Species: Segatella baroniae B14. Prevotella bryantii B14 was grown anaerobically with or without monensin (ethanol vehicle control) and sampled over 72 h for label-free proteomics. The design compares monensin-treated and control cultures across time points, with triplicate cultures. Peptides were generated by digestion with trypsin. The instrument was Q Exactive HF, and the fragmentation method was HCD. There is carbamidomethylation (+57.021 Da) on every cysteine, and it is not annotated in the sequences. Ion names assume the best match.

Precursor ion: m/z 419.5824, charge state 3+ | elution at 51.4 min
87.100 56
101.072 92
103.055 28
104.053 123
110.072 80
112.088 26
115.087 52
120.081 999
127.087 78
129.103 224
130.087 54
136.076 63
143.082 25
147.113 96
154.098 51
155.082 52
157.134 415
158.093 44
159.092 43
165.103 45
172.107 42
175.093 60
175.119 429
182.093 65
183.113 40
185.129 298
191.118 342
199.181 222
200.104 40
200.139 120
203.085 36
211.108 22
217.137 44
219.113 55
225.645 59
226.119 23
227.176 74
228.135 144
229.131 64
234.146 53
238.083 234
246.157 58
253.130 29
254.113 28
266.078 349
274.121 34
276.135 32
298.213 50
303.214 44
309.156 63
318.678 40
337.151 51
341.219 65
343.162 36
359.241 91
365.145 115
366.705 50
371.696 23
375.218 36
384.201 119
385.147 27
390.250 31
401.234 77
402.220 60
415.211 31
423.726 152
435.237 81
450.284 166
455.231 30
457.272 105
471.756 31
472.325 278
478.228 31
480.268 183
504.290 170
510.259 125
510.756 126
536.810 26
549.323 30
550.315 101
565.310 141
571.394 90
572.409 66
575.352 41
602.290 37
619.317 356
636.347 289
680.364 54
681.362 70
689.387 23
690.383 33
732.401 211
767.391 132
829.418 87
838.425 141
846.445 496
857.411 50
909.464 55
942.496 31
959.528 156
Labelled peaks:
- imm(R-NH3), 112.088
- a(2), 157.134
- y(1)-NH3, 158.093
- y(1), 175.119
- b(2), 185.129
- b(3), 298.213
- y(2), 303.214
- IIN internal, 341.219
- NID internal, 343.162
- y(6)++, 366.705
- y(3), 390.250
- y(7)-NH3++, 415.211
- y(7)++, 423.726
- y(8)-NH3++, 471.756
- y(8)++, 480.268
- y(4), 504.290
- y(9)++, 536.810
- y(5)-NH3, 602.290
- y(5), 619.317
- y(6), 732.401
- y(7)-NH3, 829.418
- y(7), 846.445
- y(8)-NH3, 942.496
- y(8), 959.528
Sequence: IAIINIDNSKR
Estimated probability: 0.99
Chemical formula: C54H97N17O17; Share of listed intensity explained: 32%; Protein match: Dipeptidyl peptidase IV (PBR_2849, D8DT96); Stretches of unproven order: I1-A2